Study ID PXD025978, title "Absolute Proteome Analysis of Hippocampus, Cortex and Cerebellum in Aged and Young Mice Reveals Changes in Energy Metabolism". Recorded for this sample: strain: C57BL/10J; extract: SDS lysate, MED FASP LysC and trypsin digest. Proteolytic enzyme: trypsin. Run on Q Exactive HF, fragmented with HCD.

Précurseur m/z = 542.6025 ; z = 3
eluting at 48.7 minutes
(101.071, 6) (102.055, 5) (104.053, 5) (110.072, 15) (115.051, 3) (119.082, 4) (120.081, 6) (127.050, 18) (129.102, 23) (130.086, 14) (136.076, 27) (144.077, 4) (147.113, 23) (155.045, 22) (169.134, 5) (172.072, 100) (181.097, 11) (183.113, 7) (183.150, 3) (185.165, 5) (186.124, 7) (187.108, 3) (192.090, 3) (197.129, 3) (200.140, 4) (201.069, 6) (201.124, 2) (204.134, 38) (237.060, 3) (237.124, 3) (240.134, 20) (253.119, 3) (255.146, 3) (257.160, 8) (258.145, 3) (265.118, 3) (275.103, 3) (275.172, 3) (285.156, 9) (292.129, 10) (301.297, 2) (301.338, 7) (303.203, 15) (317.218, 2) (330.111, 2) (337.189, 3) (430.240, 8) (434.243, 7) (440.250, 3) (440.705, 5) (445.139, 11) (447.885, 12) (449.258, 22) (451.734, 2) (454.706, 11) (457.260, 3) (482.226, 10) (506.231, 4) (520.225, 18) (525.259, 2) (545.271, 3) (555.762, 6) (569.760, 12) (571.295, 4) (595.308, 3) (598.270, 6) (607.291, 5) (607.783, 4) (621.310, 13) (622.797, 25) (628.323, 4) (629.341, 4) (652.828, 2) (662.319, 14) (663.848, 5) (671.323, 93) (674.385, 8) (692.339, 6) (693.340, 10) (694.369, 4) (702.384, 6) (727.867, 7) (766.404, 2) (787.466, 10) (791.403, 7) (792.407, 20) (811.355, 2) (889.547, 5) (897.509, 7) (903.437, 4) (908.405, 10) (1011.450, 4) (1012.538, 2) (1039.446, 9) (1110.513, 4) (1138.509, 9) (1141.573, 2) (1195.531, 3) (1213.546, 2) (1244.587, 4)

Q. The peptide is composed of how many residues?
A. A total of 15 residues.

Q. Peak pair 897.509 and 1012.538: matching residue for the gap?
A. The gap comes to 115.029. The residue that fits is aspartate (D), residue mass 115.027.

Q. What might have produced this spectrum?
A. GNLPCEDLRGHMVGK (confidence 99%)

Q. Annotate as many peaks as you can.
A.
- 172.07: b2
- 671.32: y12^2+
- 204.13: y2
- 622.80: y11^2+
- 129.10: y1-H2O
- 147.11: y1
- 155.05: b2-NH3
- 449.26: y8^2+
- 110.07: immonium H
- 303.20: y3
- 130.09: y1-NH3
- 662.32: y12-H2O^2+
- 447.89: y12^3+
- 445.14: int PCED
- 482.23: int RGHM
- 285.16: b3
- 257.16: a3
- 727.87: y13^2+
- 186.12: y2-H2O
- 897.51: y8
- 434.24: y4
- 201.07: int PC
- 104.05: immonium M
- 102.06: immonium E
- 1244.59: y11
- 628.32: y6
- 144.08: a2
- 187.11: y2-NH3
- 1012.54: y9
- 1141.57: y10
- 330.11: int PCE